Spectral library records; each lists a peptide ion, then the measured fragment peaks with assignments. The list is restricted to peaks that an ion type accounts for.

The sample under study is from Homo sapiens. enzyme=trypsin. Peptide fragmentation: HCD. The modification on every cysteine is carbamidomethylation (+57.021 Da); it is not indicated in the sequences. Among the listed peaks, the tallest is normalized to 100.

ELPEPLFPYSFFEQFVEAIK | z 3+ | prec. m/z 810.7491
183.150 44 internal LP-CO
199.108 30 internal PE-CO
201.123 16 internal VE-CO
211.145 58 internal LP
215.139 93 a2
227.103 100 internal PE
229.120 20 internal VE
233.130 46 internal PY-CO
243.134 23 b2
249.124 15 internal FE-CO
260.198 22 y2
261.124 28 internal PY
277.119 26 internal FE
300.154 17 internal VEA
322.177 18 b3-H2O
324.156 36 internal PEP
330.145 51 internal PYS-H2O
331.235 41 y3
348.156 31 internal PYS
358.214 56 internal PLF
405.175 19 internal FEQ
437.241 49 internal LPEP
442.264 14 y4-H2O
460.278 64 y4
469.234 15 b4
487.253 22 internal EPLF
559.347 41 y5
584.309 96 internal PEPLF
661.359 21 b6-H2O
679.371 16 b6
706.417 62 y6
771.336 19 internal PYSFFE
802.911 16 y13(2+)
808.429 14 b7-H2O
817.451 30 y7-NH3
826.434 60 b7
834.476 47 y7
945.508 17 y8-H2O
946.491 15 y8-NH3
963.516 78 y8
1110.585 66 y9
1257.645 30 y10
1344.680 33 y11
1345.679 39 y11 isotope
1604.788 24 y13
Match confidence: very high

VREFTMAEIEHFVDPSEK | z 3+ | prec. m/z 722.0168
213.087 7 internal DP
215.103 8 internal VD
258.145 10 y2-H2O
276.157 7 y2
314.171 14 internal AEI
363.188 11 y3
442.231 13 y4-H2O
460.241 100 y4
474.219 11 b8-NH3(2+)
479.735 8 y8(2+)
499.231 19 internal HFVD
672.327 40 b11(2+)
674.340 9 y6
745.860 23 b12(2+)
764.380 8 b6
795.397 10 b13(2+)
821.407 20 y7
835.419 10 b7
852.907 73 b14(2+)
958.462 14 y8
964.457 41 b8
1077.544 14 b9
1178.592 11 a10
1206.584 54 b10
Match confidence: very high

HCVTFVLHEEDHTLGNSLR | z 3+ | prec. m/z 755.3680
175.120 46 y1
298.097 100 b2
546.298 38 y5
627.293 47 y11-NH3(2+)
659.385 42 y6
704.337 74 y12(2+)
744.350 38 b6
749.369 24 precursor-H2O(3+)
749.700 42 precursor-NH3(3+)
760.435 44 y7
857.438 43 b7
897.495 77 y8
934.466 71 y16(2+)
984.006 70 y17(2+)
1012.526 34 y9
1055.518 28 y18-NH3(2+)
1064.020 70 y18(2+)
1141.562 47 y10
1270.598 54 y11
1407.660 46 y12
Match confidence: very high